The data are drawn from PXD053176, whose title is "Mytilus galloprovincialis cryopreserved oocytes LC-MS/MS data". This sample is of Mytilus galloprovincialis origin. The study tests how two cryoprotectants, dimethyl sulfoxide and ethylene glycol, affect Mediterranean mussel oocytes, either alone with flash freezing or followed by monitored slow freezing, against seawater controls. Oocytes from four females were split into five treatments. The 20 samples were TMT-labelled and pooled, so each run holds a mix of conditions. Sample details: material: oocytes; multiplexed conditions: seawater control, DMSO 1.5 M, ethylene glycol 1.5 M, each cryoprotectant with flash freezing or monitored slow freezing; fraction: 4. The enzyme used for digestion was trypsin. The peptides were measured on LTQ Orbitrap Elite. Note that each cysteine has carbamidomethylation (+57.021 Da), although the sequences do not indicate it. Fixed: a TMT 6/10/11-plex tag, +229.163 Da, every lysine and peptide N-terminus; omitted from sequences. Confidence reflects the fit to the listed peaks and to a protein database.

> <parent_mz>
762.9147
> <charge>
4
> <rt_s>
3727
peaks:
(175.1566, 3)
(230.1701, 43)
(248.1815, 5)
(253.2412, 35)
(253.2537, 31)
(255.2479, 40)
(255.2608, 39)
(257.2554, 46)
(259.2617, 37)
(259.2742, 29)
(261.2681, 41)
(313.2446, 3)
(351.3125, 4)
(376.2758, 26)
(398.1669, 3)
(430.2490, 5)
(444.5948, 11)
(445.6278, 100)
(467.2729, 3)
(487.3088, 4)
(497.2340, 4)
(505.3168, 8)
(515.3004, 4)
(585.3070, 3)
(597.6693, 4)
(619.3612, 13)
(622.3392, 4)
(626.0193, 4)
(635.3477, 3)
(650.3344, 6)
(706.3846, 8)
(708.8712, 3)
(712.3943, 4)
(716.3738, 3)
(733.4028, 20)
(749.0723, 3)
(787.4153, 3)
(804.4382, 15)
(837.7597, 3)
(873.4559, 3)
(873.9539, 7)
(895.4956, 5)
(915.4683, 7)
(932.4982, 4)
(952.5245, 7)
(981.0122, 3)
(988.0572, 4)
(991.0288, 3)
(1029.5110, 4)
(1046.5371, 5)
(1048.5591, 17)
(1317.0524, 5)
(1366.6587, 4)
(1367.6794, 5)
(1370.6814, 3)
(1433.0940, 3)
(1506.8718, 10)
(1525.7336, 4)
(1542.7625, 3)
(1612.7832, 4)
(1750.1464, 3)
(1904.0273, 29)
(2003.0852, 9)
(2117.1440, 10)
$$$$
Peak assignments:
376.2758: y_1 +K
505.3168: y_2 +E
619.3612: y_3 +N
733.4028: y_4 +N
804.4382: y_5 +A
932.4982: y_6 +Q
1046.5371: y_7 +N
1542.7625: y_12
467.2729: b_5^2+
1048.5591: b_6 +D
1506.8718: b_8 +TK
895.4956: b_11^2+ +PGE
1904.0273: b_12 +N
952.5245: b_12^2+
635.3477: b_12^3+
2003.0852: b_13 +V
2117.1440: b_14 +N
706.3846: b_14^3+
749.0723: b_15^3+ +Q
487.3088: y_2-H2O
716.3738: y_4-NH3
787.4153: y_5-NH3
915.4683: y_6-NH3
1029.5110: y_7-NH3
1370.6814: y_10-H2O
1525.7336: y_12-NH3
398.1669: int PGEN
497.2340: int PGENV
230.1701: intact tag
Candidates, best first:
1. SGSKDDTKPGENVNQANNEK (high)
Mods: only the fixed ones
Formula: C116[13C]16H218N32[15N]4O45
Monoisotopic mass: 3047.6295 Da
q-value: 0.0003
Protein: SEL1 protein (MGAL_10B075634, A0A8B6CM89)
Position in protein: 212-231
Neutral mass: 3047.630 Da